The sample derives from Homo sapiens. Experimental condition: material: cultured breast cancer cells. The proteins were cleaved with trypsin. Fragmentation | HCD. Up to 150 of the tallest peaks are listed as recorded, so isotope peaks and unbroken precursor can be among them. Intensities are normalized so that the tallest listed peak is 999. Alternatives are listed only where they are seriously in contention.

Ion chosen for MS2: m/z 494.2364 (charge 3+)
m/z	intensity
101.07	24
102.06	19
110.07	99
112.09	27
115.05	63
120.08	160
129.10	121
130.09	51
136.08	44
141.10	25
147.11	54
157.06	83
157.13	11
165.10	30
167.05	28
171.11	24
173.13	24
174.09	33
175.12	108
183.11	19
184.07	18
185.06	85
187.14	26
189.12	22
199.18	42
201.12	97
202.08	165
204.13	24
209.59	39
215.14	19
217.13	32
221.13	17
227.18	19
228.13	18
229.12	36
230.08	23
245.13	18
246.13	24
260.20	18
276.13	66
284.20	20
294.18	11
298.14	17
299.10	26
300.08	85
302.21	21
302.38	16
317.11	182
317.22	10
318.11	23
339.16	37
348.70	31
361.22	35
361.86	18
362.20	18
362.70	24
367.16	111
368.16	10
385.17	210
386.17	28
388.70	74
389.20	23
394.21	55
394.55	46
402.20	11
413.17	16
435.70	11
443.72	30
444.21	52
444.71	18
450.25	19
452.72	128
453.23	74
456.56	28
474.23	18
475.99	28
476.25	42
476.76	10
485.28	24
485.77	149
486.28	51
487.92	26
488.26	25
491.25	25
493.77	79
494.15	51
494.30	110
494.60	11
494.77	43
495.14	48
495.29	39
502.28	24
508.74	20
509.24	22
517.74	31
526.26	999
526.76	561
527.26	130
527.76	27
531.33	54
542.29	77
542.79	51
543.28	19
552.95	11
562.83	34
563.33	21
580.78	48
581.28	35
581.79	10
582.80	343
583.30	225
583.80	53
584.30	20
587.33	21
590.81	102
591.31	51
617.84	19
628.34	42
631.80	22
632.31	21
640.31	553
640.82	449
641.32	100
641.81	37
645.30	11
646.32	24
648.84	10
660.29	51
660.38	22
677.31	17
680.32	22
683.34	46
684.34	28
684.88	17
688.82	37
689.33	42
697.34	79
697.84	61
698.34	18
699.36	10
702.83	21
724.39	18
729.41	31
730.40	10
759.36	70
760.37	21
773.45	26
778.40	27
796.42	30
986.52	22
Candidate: SNDIFQVGEC[+57.0215]RR (99%)
Theoretical neutral mass: 1479.6889 Da; Share of listed intensity explained: 62%; Organism: Homo sapiens; Precursor neutral mass: 1479.687 Da; Order not fixed by the main ion series: G8-E9, C10-R11
Assignments:
Q immonium 101.07
E immonium 102.06
R-NH3 immonium 112.09
F immonium 120.08
a2 174.09
y1 175.12
b2-H2O 184.07
b2-NH3 185.06
int. DI-CO 201.12
b2 202.08
int. QV 228.13
int. DI 229.12
int. ND 230.08
y3++ 246.13
int. FQ 276.13
b3-H2O 299.10
b3-NH3 300.08
b3 317.11
b3 isotope 318.11
y5++ 339.16
y6++ 388.70
y6++ isotope 389.20
b4-NH3 413.17
y7-H2O++ 443.72
y7-NH3++ 444.21
y7-NH3++ isotope 444.71
y7++ 452.72
y7++ isotope 453.23
y3-NH3 474.23
y3 491.25
y8-NH3++ 517.74
y8++ 526.26
y8++ isotope 526.76
y8++ 2nd isotope 527.26
y8++ 3rd isotope 527.76
y9++ 582.80
y9++ isotope 583.30
y9++ 2nd isotope 583.80
y9++ 3rd isotope 584.30
y10-NH3++ 631.80
y10-NH3++ isotope 632.31
y10++ 640.31
y10++ isotope 640.82
y10++ 2nd isotope 641.32
y10++ 3rd isotope 641.81
y5-NH3 660.29
y5 677.31
y11-NH3++ 688.82
y11-NH3++ isotope 689.33
y11++ 697.34
y11++ isotope 697.84
y11++ 2nd isotope 698.34
y6-NH3 759.36
y6-NH3 isotope 760.37